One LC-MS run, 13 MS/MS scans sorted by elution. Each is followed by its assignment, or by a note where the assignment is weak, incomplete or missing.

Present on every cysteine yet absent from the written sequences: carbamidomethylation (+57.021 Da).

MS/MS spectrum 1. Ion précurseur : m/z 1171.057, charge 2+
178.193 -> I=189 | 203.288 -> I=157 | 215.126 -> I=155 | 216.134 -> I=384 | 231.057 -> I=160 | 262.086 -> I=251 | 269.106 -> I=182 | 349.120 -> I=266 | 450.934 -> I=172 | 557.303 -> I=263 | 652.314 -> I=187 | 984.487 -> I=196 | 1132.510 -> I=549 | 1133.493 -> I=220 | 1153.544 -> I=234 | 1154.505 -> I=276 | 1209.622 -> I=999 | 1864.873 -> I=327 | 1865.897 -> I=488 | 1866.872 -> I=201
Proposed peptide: TCSKPSENEVPQQAIDSHSVK
Reliability: very likely
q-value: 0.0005
Source protein: Transforming acidic coiled-coil-containing protein 1 (TACC1, O75410)
Fragment annotation: 216.13 (int SK); 262.09 (b2); 349.12 (b3); 557.30 (y5); 1132.51 (b10); 1209.62 (y11); 1864.87 (y17)

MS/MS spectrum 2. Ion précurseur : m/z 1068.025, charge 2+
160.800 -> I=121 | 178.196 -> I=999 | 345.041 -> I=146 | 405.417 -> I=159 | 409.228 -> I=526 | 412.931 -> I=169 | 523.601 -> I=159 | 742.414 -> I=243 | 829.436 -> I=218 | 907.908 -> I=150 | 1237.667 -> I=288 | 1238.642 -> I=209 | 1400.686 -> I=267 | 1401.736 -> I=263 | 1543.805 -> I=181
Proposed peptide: MTTTSAAAYGTHLSPHVPHR
Reliability: toss-up
Fragment annotation: 409.23 (y3); 742.41 (y6); 829.44 (y7); 1237.67 (y11)

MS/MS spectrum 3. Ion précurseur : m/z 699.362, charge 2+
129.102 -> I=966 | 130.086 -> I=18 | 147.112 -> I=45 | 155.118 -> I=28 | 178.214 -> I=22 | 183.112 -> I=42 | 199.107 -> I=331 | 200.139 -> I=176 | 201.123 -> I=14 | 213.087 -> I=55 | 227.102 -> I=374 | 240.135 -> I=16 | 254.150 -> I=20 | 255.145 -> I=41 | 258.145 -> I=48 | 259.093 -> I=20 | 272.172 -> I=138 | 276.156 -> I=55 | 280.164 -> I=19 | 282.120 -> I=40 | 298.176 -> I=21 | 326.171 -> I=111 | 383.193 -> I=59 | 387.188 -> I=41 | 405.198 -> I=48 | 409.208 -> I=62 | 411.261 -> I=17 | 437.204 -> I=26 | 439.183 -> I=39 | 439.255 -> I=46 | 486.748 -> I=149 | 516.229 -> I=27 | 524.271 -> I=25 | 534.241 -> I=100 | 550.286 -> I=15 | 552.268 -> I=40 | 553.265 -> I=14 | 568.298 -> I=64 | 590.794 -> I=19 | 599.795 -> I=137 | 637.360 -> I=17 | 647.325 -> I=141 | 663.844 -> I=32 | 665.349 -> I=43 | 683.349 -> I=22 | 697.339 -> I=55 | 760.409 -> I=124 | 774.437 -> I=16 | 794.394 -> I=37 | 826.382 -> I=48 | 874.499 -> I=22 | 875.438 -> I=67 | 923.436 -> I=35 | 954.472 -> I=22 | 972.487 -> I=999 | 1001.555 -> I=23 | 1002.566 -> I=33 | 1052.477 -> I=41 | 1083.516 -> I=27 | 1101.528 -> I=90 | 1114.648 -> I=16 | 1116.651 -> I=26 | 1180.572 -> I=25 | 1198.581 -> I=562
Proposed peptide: AKPEPDILEEEK
Reliability: near certain
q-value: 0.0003
Source protein: Transmembrane protein 192 (TMEM192, Q8IY95)
Fragment annotation: 129.10 (y1-18); 130.09 (y1-17); 147.11 (y1); 183.11 (b2-17); 199.11 (int PE-28); 200.14 (b2); 213.09 (int PD); 227.10 (int PE); 258.15 (y2-18); 259.09 (int EE); 276.16 (y2); 280.16 (b3-17); 326.17 (int PDI); 387.19 (y3-18); 405.20 (y3); 409.21 (b4-17); 439.18 (int PEPD); 439.26 (int PDIL); 486.75 (y8(2+)); 516.23 (y4-18); 534.24 (y4); 552.27 (int PEPDI); 568.30 (int PDILE); 590.79 (y10-18(2+)); 599.80 (y10(2+)); 647.33 (y5); 663.84 (y11(2+)); 665.35 (int PEPDIL); 697.34 (int PDILEE); 760.41 (y6); 875.44 (y7); 954.47 (y8-18); 972.49 (y8); 1083.52 (y9-18); 1101.53 (y9); 1180.57 (y10-18); 1198.58 (y10)

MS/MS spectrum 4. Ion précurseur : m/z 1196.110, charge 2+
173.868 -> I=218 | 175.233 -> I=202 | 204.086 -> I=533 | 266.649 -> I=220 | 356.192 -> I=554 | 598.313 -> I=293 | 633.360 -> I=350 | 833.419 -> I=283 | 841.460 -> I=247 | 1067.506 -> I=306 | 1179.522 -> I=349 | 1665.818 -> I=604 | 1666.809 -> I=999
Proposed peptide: LNQLEKPPEKEEDHAPEFIK
Reliability: very likely
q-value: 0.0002
Source protein: Actin-associated protein FAM107A (FAM107A, O95990)
Fragment annotation: 356.19 (b3); 598.31 (b5); 633.36 (y5); 833.42 (y14(2+)); 841.46 (y7); 1067.51 (y9-18); 1665.82 (y14); 1666.81 (y14+i)

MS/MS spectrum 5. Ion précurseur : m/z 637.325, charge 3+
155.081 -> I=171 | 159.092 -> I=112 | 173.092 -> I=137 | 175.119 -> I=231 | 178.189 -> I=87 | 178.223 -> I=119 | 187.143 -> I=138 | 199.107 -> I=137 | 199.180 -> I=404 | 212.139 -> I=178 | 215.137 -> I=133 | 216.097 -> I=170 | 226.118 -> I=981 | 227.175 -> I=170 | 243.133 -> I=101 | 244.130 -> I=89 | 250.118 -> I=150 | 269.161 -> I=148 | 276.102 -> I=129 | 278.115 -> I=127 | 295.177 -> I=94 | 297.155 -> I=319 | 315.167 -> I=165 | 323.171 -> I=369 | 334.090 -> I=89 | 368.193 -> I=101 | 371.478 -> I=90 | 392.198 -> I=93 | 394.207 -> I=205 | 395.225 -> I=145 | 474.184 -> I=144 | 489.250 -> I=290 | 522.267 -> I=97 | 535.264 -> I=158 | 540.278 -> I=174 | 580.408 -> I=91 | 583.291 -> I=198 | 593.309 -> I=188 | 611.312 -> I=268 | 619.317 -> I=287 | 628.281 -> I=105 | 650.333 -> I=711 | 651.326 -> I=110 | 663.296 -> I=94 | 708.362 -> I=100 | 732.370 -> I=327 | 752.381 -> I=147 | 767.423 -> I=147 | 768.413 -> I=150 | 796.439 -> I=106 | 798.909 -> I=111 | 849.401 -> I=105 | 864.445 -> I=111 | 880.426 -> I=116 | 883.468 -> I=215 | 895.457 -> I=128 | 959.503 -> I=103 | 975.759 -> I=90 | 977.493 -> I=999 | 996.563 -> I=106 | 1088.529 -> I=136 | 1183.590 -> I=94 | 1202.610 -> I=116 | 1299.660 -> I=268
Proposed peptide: ATAAPAGAPPQPQDLEFTK
Reliability: near certain
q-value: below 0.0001
Source protein: Cytochrome b-c1 complex subunit 2, mitochondrial (UQCRC2, P22695)
Fragment annotation: 155.08 (b2-18); 173.09 (b2); 215.14 (int LE-28); 226.12 (b3-18); 243.13 (int LE); 244.13 (b3); 297.16 (b4-18); 315.17 (b4); 323.17 (int PPQ); 394.21 (b5-18); 395.23 (y3); 489.25 (y8(2+)); 522.27 (b7-18); 540.28 (b7); 593.31 (b8-18); 611.31 (b8); 650.33 (y11(2+)); 708.36 (b9); 752.38 (y6); 977.49 (y8); 1088.53 (y9-17); 1202.61 (y10); 1299.66 (y11)

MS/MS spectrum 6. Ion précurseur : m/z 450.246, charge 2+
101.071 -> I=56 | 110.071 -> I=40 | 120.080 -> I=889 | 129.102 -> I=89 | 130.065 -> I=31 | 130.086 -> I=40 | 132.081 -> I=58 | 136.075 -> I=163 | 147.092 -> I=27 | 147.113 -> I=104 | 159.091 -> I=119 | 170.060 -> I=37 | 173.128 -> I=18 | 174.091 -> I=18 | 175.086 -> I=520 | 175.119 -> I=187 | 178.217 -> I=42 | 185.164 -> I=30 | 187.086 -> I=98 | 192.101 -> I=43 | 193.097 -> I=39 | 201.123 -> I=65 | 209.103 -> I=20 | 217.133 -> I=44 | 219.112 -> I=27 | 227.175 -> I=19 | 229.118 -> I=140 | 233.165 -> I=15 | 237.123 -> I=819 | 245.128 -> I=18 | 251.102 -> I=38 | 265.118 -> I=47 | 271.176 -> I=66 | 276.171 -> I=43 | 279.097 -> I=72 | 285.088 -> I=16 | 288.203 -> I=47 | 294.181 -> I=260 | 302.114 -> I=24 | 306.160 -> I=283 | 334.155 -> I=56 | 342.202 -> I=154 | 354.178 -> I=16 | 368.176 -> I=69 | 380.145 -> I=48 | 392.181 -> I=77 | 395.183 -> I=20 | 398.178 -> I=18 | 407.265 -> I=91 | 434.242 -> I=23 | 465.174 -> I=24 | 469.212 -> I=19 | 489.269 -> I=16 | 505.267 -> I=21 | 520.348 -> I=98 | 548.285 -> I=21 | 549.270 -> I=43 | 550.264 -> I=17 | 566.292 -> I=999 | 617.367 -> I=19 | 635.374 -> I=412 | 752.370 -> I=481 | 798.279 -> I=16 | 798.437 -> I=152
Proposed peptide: TYDLLFK
Reliability: near certain
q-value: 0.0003
Source protein: Ras-related protein Rab-10 (RAB10, P61026)
Fragment annotation: 120.08 (F immonium); 129.10 (y1-18); 130.09 (y1-17); 136.08 (Y immonium); 147.11 (y1); 201.12 (int DL-28); 227.18 (int LL); 229.12 (int DL); 237.12 (a2); 251.10 (int YD-28); 265.12 (b2); 276.17 (y2-18); 279.10 (int YD); 294.18 (y2); 342.20 (int DLL); 380.15 (b3); 392.18 (int YDL); 407.27 (y3); 489.27 (int DLLF); 505.27 (int YDLL); 520.35 (y4); 617.37 (y5-18); 635.37 (y5); 798.44 (y6)

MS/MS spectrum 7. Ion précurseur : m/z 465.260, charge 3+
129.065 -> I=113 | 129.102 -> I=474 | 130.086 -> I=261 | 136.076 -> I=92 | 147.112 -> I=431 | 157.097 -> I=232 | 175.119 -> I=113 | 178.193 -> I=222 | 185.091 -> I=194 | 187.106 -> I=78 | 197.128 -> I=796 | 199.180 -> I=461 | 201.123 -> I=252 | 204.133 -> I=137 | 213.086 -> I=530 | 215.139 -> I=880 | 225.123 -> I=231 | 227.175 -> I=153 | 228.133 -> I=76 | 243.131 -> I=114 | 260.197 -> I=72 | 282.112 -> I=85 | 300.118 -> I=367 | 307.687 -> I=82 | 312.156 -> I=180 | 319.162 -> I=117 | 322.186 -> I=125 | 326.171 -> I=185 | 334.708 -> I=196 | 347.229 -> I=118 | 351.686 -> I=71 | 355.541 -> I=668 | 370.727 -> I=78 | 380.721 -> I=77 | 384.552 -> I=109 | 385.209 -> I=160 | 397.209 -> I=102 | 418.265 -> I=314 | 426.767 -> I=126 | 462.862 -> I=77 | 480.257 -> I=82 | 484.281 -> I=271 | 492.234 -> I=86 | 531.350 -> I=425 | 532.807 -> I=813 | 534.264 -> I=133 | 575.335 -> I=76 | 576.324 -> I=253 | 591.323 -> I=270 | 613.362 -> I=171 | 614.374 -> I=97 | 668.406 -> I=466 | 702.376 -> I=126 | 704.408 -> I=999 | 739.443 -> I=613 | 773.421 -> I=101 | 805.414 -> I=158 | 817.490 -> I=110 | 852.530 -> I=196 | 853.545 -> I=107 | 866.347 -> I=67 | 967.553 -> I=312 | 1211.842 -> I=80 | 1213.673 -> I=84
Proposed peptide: ELSPDIAHLASLK
Reliability: near certain
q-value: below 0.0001
Source protein: Leucine-rich repeat-containing protein 47 (LRRC47, Q8N1G4)
Fragment annotation: 129.10 (y1-18); 130.09 (y1-17); 147.11 (y1); 157.10 (int SP-28); 185.09 (int SP); 201.12 (y4-17(2+)); 213.09 (int PD); 215.14 (a2); 225.12 (b2-18); 243.13 (b2); 260.20 (y2); 300.12 (int SPD); 312.16 (b3-18); 322.19 (int IAH); 326.17 (int PDI); 334.71 (y6(2+)); 347.23 (y3); 355.54 (y10(3+)); 384.55 (y11(3+)); 397.21 (int PDIA); 418.27 (y4); 426.77 (y8(2+)); 484.28 (y9(2+)); 531.35 (y5); 532.81 (y10(2+)); 534.26 (int PDIAH); 576.32 (y11(2+)); 668.41 (y6); 739.44 (y7); 852.53 (y8); 967.55 (y9)

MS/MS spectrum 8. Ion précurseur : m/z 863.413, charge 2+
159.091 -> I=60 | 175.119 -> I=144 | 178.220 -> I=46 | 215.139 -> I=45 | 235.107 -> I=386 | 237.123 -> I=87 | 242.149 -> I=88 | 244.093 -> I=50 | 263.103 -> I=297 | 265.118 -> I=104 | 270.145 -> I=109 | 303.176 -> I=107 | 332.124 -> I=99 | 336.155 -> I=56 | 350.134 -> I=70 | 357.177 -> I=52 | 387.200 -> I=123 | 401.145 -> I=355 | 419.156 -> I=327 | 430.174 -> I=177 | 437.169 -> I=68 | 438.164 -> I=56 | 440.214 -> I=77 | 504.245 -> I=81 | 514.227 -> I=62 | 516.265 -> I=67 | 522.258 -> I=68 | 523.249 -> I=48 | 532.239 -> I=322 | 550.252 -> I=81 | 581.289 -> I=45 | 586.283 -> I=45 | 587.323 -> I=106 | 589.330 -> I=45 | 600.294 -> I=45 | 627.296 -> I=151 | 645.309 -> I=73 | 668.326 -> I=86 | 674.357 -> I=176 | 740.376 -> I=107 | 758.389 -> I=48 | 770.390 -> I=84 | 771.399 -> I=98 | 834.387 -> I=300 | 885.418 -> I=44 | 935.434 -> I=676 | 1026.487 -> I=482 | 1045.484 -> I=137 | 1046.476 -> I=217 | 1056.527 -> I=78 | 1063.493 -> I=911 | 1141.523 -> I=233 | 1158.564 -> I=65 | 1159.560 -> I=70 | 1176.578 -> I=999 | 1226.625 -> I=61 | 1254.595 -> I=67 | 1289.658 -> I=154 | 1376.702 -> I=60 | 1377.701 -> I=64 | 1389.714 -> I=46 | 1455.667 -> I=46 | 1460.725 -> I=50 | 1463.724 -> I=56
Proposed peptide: DFSSIIQTCSGNIQR
Reliability: near certain
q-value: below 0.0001
Source protein: Syntaxin-12 (STX12, Q86Y82)
Fragment annotation: 175.12 (y1); 235.11 (a2); 242.15 (int IQ); 263.10 (b2); 303.18 (y2); 332.12 (b3-18); 350.13 (b3); 419.16 (b4-18); 437.17 (b4); 522.26 (a5); 523.25 (y9-18(2+)); 532.24 (b5-18); 550.25 (b5); 587.32 (y5); 674.36 (y6); 834.39 (y7); 935.43 (y8); 1045.48 (y9-18); 1046.48 (y9-17); 1063.49 (y9); 1158.56 (y10-18); 1159.56 (y10-17); 1176.58 (y10); 1289.66 (y11); 1376.70 (y12); 1377.70 (y12+i); 1463.72 (y13)

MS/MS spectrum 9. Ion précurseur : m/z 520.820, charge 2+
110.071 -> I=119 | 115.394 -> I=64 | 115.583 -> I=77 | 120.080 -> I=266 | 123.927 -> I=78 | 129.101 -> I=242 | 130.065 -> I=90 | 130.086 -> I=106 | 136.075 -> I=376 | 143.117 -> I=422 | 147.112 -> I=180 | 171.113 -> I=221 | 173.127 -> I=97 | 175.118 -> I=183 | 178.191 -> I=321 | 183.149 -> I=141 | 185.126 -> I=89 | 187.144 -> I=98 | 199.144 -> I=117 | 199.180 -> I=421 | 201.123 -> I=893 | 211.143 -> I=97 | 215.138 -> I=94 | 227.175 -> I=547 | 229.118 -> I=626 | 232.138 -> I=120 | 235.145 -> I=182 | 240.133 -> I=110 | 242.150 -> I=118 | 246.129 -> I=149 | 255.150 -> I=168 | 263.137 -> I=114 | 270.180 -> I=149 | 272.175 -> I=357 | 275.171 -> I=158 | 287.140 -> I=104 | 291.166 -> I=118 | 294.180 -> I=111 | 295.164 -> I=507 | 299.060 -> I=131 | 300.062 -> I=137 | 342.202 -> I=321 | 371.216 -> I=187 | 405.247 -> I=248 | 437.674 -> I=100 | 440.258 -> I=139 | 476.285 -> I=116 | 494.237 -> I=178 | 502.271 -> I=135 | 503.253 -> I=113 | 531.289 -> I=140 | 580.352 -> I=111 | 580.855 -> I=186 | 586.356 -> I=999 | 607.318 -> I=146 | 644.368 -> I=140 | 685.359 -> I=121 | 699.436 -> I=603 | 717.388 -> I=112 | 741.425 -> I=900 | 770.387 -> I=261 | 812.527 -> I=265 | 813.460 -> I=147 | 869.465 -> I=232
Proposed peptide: DLILPTIQK
Reliability: near certain
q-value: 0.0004
Source protein: Stalled ribosome sensor GCN1 (GCN1, Q92616)
Fragment annotation: 129.10 (y1-18); 130.09 (y1-17); 147.11 (y1); 201.12 (a2); 229.12 (b2); 275.17 (y2); 342.20 (b3); 586.36 (y5); 699.44 (y6); 812.53 (y7)

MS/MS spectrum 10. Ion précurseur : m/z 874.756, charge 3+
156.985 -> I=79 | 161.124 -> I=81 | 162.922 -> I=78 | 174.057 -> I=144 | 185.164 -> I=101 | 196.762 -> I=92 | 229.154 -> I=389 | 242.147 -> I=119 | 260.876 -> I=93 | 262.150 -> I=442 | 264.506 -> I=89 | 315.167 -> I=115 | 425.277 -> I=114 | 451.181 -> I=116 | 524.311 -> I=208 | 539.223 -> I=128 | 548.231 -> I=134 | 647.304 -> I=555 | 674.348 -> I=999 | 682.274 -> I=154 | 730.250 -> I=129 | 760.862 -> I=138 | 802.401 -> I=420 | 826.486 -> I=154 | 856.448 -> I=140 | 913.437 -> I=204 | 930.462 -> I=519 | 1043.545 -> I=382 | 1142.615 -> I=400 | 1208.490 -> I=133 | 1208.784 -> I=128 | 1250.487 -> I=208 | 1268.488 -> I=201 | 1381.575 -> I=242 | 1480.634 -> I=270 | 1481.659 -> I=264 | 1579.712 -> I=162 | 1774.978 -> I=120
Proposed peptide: (ac)-MDPQNQHGSGSSLVVIQQPSLDSR
Reliability: very likely
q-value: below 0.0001
Source protein: Protein sprouty homolog 1 (SPRY1, O43609)
Fragment annotation: 174.06 (b1); 242.15 (int IQ); 262.15 (y2); 674.35 (y6); 802.40 (y7); 856.45 (y17-18(2+)); 913.44 (y8-17); 930.46 (y8); 1043.55 (y9); 1142.62 (y10); 1250.49 (b12-18); 1268.49 (b12); 1381.58 (b13); 1480.63 (b14); 1579.71 (b15)

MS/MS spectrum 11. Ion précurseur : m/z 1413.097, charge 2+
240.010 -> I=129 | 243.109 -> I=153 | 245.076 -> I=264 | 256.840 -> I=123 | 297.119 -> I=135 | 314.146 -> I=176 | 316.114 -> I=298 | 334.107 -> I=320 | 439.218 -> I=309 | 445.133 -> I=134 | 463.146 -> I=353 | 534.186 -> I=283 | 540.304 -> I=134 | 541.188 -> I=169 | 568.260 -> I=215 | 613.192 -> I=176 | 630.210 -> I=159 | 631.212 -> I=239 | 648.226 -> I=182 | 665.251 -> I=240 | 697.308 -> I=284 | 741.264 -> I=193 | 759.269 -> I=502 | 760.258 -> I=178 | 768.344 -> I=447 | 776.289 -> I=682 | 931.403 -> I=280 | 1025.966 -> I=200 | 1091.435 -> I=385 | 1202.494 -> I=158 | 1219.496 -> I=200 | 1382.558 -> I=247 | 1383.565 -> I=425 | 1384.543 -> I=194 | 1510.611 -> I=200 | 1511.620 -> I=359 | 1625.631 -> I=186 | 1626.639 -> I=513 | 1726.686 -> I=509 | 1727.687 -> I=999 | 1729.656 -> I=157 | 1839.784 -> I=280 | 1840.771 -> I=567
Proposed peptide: SMDEANQPLLTDQYQCYAEEYEK
Reliability: near certain
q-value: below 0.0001
Source protein: 5,6-dihydroxyindole-2-carboxylic acid oxidase (TYRP1, P17643)
Fragment annotation: 243.11 (int NQ); 245.08 (int DE); 314.15 (int ANQ); 316.11 (int DEA); 334.11 (b3); 439.22 (y3); 445.13 (b4-18); 463.15 (b4); 534.19 (b5); 540.30 (int PLLTD); 568.26 (y4); 630.21 (b6-18); 648.23 (b6); 697.31 (y5); 759.27 (b7-17); 768.34 (y6); 776.29 (b7); 931.40 (y7); 1091.44 (y8); 1219.50 (y9); 1382.56 (y10); 1510.61 (y11); 1511.62 (y11+i); 1625.63 (y12); 1726.69 (y13); 1727.69 (y13+i); 1839.78 (y14)

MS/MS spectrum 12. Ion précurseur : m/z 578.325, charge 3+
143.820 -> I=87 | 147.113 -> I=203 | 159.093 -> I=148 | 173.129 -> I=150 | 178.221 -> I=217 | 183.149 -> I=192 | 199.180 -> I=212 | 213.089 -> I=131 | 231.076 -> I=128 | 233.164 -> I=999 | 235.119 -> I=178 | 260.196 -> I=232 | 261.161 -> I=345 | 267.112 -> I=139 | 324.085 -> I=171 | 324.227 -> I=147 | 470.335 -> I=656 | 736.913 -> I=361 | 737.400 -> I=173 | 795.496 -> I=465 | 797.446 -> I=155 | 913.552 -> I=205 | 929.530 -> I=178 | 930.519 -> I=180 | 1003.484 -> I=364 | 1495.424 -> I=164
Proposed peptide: FLISDQPHPIDPLLK
Reliability: very likely
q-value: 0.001
Source protein: Cullin-associated NEDD8-dissociated protein 2 (CAND2, O75155)
Fragment annotation: 147.11 (y1); 213.09 (int DP); 233.16 (a2); 235.12 (int PH); 260.20 (y2); 261.16 (b2); 324.23 (int PLL); 470.34 (y4); 736.91 (y13(2+)); 737.40 (b13(2+)); 795.50 (y7)

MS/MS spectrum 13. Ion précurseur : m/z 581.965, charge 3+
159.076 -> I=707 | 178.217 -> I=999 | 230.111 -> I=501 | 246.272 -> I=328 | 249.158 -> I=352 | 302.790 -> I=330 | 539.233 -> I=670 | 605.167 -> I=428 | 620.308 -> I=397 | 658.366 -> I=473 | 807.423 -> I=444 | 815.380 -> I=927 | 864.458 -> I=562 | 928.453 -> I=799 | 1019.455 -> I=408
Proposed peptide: SAAIYNPVIYIMM(ox)NK
Reliability: toss-up
Could also be: SAAIYNPVIYIM(ox)MNK (toss-up)
Positional isomers that this scan does not fully resolve.
Source protein: Rhodopsin (RHO, P08100)
Fragment annotation for the leading candidate: 159.08 (b2); 230.11 (b3); 539.23 (y4); 620.31 (b6); 815.38 (y6); 864.46 (y7-64); 928.45 (y7)

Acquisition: Origin (species): Homo sapiens. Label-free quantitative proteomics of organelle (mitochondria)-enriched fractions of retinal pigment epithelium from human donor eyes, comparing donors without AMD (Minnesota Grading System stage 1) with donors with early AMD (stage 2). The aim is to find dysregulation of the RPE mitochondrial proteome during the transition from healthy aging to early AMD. enzyme=trypsin. Analysis was carried out on Orbitrap Fusion Lumos.